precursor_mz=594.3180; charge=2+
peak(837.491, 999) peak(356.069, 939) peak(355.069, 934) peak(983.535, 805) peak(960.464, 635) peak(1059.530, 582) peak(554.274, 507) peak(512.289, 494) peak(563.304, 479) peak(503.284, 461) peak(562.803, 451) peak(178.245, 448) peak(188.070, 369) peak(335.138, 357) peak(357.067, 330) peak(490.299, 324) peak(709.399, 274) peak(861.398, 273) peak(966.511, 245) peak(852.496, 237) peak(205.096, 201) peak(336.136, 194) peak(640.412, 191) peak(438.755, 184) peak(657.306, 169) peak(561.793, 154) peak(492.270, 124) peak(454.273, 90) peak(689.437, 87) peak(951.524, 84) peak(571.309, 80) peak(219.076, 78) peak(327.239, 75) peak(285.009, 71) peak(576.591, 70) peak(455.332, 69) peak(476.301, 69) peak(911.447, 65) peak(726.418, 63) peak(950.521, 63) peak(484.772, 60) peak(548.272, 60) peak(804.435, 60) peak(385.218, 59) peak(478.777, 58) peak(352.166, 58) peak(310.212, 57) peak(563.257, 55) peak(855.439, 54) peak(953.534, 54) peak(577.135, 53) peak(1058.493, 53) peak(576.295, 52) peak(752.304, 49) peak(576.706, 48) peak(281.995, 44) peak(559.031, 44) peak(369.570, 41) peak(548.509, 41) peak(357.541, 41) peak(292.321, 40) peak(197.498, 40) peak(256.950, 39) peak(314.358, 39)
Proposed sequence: KVVKFSYMW - secure, 99%
Mods: none; Molecular formula: C59H86N12O12S; Calculated mass: 1186.6209 Da; Error: +0.5 ppm; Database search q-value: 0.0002
Peak assignments: 205.096 y(1)+ | 336.136 y(2)+ | 861.398 y(6)+ | 960.464 y(7)+ | 1059.530 y(8)+ | 327.239 b(3)+ | 455.332 b(4)+ | 689.437 b(6)+ | 852.496 b(7)+ | 983.535 b(8)+ | 492.270 b(8)++ | 310.212 b(3)-NH3+ | 966.511 b(8)-NH3+
Further peaks fit a co-eluting peptide: RVEPNIKWF, charge 2, m/z 594.83; its peaks: 352.166 y(2)+ | 385.218 b(3)+ | 709.399 b(6)+ | 804.435 y(6)+ | 837.491 b(7)+

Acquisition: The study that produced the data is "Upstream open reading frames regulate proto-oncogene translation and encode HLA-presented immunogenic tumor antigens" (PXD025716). This sample is of Homo sapiens origin. Conditions of this sample: material: CD34-enriched hematopoietic progenitor cells from mobilized blood; clinical group: benign (no hematological malignancy); extract: HLA class I peptides (W6/32 immunoaffinity); method: nano-LC-MS/MS, Orbitrap Fusion Lumos, CID, positive. Protease digestion: not performed. Tandem mass spectra were obtained by CID.